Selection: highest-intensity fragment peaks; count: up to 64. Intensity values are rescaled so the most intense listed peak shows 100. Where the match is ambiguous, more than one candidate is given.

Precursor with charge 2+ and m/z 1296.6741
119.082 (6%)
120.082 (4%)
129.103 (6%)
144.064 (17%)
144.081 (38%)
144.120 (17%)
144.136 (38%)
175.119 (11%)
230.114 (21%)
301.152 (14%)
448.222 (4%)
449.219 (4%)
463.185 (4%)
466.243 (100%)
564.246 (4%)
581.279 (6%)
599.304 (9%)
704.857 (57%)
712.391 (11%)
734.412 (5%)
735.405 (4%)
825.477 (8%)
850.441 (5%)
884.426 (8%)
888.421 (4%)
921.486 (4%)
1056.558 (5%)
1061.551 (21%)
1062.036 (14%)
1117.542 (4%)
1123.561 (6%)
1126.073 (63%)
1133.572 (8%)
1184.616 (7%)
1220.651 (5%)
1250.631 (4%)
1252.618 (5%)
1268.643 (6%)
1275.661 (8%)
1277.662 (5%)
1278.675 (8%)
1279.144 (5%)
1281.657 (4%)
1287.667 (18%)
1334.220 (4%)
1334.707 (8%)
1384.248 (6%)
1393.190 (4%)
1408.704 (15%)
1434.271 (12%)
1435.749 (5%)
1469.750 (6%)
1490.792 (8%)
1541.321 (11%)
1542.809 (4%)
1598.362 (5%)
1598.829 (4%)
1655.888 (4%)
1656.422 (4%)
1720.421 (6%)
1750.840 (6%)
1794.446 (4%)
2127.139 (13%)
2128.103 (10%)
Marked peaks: 175.119 y1 +R, 466.243 y4 +FGS, 581.279 y5 +D, 850.441 y8 +GLV, 921.486 y9 +A, 1123.561 y11 +AM, 1252.618 y12 +E, 1408.704 y13 +R, 704.857 y13(2+), 884.426 y16(2+) +PFD, 1061.551 y20(2+), 1126.073 y21(2+) +E, 599.304 b6, 712.391 b7 +L, 825.477 b8 +L, 1184.616 b11 +PFD, 1469.750 b13 +RE, 448.222 y4-H2O, 449.219 y4-NH3, 564.246 y5-NH3, 1750.840 y16-NH3, 1117.542 y21-NH3(2+), 1287.667 precursor-H2O(2+), 120.082 Imm-F
Leading candidate: IIDEAGLLPFDREAMAGLVDFGSR, probability 99%
Mods: none
Formula: C115H182N30O36S
Calculated mass: 2591.3054 Da
Mass error: +10.9 ppm
Explained intensity: 52%
Bond coverage: 13 of 23
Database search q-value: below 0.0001
From protein: endopeptidase La (DVU_1893, Q72AU7)
Protein positions: 477-500
Organism: Nitratidesulfovibrio vulgaris
Precursor neutral mass: 2591.334 Da
Order taken from the database: I1-D3, A5-G6, P9-D11, A14-M15, G17-V19, F21-S23

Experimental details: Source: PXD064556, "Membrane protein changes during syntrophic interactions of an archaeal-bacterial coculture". Species in the dataset: Nitratidesulfovibrio vulgaris str. Hildenborough and Methanococcus maripaludis S2. Experimental condition: material: whole cells; medium: CCMA medium, anaerobic, 37 °C; time: stationary phase. Protein digestion was performed with trypsin. The spectra come from Orbitrap Exploris 480, and fragmentation was by HCD.